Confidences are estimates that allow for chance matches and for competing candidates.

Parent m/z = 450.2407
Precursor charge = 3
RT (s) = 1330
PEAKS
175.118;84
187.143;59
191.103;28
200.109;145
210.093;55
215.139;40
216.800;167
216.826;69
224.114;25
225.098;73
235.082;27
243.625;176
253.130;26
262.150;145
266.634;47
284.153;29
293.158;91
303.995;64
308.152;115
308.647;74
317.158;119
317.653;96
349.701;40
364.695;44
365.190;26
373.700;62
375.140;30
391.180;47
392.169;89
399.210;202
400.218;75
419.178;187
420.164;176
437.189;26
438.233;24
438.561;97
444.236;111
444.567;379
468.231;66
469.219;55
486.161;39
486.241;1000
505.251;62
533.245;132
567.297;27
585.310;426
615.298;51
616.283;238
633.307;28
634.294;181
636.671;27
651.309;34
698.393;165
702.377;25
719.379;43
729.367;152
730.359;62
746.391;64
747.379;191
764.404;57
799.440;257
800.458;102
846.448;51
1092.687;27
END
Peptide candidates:
#1 QGNHITLVSHSR (99%)
Modifications: none | Elemental formula: C56H93N21O18 | Calculated monoisotopic mass: 1347.7007 Da | Mass error: -0.4 ppm | Cleavages seen: 8 of 11 | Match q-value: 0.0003 | Protein's organism: Danio rerio | Neutral mass: 1347.700 Da | Order taken from the database: Q1-H4
What each peak is: 486.241 y4; 585.310 y5; 444.567 precursor-NH3^3+; 799.440 y7; 399.210 y3; 747.379 b7-NH3; 419.178 b4-H2O; 634.294 b6-NH3; 420.164 b4-NH3; 243.625 y4^2+; 698.393 y6; 262.150 y2; 200.109 y3^2+; 533.245 b5-NH3; 317.158 b6-H2O^2+; 444.236 precursor-H2O^3+; 317.653 b6-NH3^2+; 293.158 y5^2+; 175.118 y1; 225.098 int. SH; 468.231 y4-H2O; 746.391 b7-H2O; 373.700 b7-H2O^2+; 187.143 int. IT-CO; 764.404 b7; 210.093 b4-H2O^2+; 469.219 y4-NH3; 846.448 b8-NH3; 266.634 b5-H2O^2+; 215.139 int. IT; 349.701 y6^2+; 284.153 y5-H2O^2+; 191.103 y3-H2O^2+; 633.307 b6-H2O; 567.297 y5-H2O; 437.189 b4; 365.190 int. NHI

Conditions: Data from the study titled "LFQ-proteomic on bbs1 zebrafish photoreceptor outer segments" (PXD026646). Sample source (organism): Danio rerio. The digest was prepared with trypsin. Instrument = Q Exactive HF; fragmentation = HCD.